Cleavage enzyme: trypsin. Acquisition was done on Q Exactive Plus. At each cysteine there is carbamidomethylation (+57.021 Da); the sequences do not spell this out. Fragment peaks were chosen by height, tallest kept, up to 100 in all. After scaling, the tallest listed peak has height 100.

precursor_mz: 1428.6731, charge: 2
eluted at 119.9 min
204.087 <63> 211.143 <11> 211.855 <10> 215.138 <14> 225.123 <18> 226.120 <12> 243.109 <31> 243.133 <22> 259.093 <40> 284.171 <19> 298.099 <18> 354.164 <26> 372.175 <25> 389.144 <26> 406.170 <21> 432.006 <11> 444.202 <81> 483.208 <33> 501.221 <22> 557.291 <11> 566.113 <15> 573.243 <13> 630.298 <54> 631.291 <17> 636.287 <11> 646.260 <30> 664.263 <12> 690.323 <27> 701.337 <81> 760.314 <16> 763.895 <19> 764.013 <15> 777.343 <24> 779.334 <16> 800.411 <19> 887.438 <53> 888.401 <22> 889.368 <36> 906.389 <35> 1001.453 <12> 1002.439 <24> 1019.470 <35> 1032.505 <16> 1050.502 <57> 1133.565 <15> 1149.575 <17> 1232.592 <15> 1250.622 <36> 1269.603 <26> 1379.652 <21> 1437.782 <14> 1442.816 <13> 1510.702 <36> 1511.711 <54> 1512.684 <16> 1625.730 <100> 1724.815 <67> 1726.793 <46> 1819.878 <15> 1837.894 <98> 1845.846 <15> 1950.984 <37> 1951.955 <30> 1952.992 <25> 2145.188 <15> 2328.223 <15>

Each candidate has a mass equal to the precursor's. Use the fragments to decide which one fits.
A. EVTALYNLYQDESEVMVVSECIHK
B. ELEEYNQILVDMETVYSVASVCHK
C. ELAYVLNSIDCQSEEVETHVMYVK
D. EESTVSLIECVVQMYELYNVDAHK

B: ELEEYNQILVDMETVYSVASVCHK.

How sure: firm
Interpreted peaks:
215.138  a2
225.123  b2-H2O
243.109  NQ internal
243.133  b2
259.093  EE internal
284.171  y2
298.099  CH internal
354.164  b3-H2O
372.175  b3
406.170  YNQ internal
444.202  y3
483.208  b4-H2O
501.221  b4
630.298  y5
646.260  b5-H2O
690.323  y12^2
701.337  y6
760.314  b6-H2O
800.411  y7
887.438  y8
889.368  b7-NH3
906.389  b7
1001.453  b8-H2O
1002.439  b8-NH3
1019.470  b8
1032.505  y9-H2O
1050.502  y9
1149.575  y10
1232.592  y11-H2O
1250.622  y11
1379.652  y12
1510.702  y13
1511.711  y13 13C
1625.730  y14
1724.815  y15
1819.878  y16-H2O
1837.894  y16
1950.984  y17